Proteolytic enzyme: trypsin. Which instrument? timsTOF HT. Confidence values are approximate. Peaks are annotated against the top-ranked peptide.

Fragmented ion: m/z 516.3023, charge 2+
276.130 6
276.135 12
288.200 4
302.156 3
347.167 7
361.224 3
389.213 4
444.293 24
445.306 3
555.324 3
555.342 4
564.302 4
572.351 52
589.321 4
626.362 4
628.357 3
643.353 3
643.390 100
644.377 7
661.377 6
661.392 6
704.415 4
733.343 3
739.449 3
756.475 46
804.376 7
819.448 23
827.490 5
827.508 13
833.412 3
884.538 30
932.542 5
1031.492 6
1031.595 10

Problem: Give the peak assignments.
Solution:
288.200: y2+
444.293: y4+
572.351: y5+
643.390: y6+
756.475: y7+
827.508: y8+
884.538: y9+
276.135: b3+
389.213: b4+
555.324: y5-NH3+
626.362: y6-NH3+
739.449: y7-NH3+
361.224: a4+
1031.595: prec+

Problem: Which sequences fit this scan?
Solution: FGAIAQGVLR, 0.99

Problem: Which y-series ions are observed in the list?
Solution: y2, y4, y5, y6, y7, y8 and y9.

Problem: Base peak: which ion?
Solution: You are looking at y6+ at m/z 643.390, which corresponds to the last 6 residues (AQGVLR), charge 1+.